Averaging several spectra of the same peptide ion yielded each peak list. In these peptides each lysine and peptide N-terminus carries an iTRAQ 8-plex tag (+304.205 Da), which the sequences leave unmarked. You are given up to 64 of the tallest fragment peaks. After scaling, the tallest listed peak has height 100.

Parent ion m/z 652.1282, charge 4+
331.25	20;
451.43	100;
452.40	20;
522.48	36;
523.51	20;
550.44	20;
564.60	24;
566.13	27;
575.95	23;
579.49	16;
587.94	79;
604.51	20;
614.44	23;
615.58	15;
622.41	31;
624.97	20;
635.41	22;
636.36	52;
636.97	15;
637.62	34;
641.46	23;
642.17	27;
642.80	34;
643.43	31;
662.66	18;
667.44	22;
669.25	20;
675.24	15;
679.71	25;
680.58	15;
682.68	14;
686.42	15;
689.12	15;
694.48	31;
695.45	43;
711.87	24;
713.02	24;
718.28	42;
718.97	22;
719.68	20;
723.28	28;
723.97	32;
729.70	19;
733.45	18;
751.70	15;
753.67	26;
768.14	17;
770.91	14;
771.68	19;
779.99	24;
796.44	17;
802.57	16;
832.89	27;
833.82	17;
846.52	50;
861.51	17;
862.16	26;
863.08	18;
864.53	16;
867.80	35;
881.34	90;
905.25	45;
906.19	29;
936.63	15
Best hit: DAPALVDLATGQ[Deamidated]EILATGIK
Assignment confidence: leaning
Matched peaks:
331.25	20 = n/a;
451.43	100 = y1;
452.40	20 = y1 iso1;
522.48	36 = n/a;
523.51	20 = n/a;
550.44	20 = n/a;
564.60	24 = n/a;
566.13	27 = n/a;
575.95	23 = n/a;
579.49	16 = n/a;
587.94	79 = n/a;
604.51	20 = n/a;
614.44	23 = n/a;
615.58	15 = n/a;
622.41	31 = n/a;
624.97	20 = n/a;
635.41	22 = n/a;
636.36	52 = b10++;
636.97	15 = n/a;
637.62	34 = n/a;
641.46	23 = n/a;
642.17	27 = n/a;
642.80	34 = n/a;
643.43	31 = n/a;
662.66	18 = n/a;
667.44	22 = n/a;
669.25	20 = n/a;
675.24	15 = n/a;
679.71	25 = n/a;
680.58	15 = n/a;
682.68	14 = n/a;
686.42	15 = n/a;
689.12	15 = n/a;
694.48	31 = n/a;
695.45	43 = n/a;
711.87	24 = n/a;
713.02	24 = n/a;
718.28	42 = y11++;
718.97	22 = n/a;
719.68	20 = n/a;
723.28	28 = n/a;
723.97	32 = n/a;
729.70	19 = n/a;
733.45	18 = n/a;
751.70	15 = n/a;
753.67	26 = n/a;
768.14	17 = n/a;
770.91	14 = n/a;
771.68	19 = n/a;
779.99	24 = n/a;
796.44	17 = n/a;
802.57	16 = n/a;
832.89	27 = n/a;
833.82	17 = n/a;
846.52	50 = n/a;
861.51	17 = n/a;
862.16	26 = n/a;
863.08	18 = n/a;
864.53	16 = n/a;
867.80	35 = y14++;
881.34	90 = n/a;
905.25	45 = n/a;
906.19	29 = n/a;
936.63	15 = n/a

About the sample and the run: The sample was prepared from Arabidopsis thaliana. Frag. method: CID. Fragment tolerance: 0.5 m/z.